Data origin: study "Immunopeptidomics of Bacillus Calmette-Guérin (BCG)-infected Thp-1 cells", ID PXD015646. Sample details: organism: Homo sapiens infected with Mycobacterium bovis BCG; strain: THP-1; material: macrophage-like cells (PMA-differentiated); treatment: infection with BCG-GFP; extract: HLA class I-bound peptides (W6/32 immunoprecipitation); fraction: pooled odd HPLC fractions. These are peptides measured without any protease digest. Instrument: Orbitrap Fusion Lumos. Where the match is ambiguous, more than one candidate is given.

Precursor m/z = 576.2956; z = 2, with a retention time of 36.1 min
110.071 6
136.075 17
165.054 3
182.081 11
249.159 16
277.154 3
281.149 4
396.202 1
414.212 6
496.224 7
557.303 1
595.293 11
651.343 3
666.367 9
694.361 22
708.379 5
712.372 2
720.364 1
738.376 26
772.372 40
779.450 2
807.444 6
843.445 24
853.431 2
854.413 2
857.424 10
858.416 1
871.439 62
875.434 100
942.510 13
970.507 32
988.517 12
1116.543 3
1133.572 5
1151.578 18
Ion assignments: immonium H at 110.071; immonium Y at 136.075; y1 at 182.081; a2 at 249.159; b2 at 277.154; y2 at 281.149; b3-H2O at 396.202; b3 at 414.212; internal HSRD at 496.224; y5 at 651.343; y6-H2O at 720.364; y6 at 738.376; b6 at 772.372; a7 at 843.445; b7-H2O at 853.431; b7-NH3 at 854.413; y7-H2O at 857.424; b7 at 871.439; y7 at 875.434; a8 at 942.510; b8 at 970.507; y8 at 988.517; prec at 1151.578
Hits:
#1 YLHSRDVVY - almost certain, 99%
Modified residues: none
Calculated monoisotopic mass: 1150.5771 Da
Precursor mass error: -0.4 ppm
Intensity explained: 86%
Bonds covered: 7 of 8
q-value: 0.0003
Observed mass: 1150.577 Da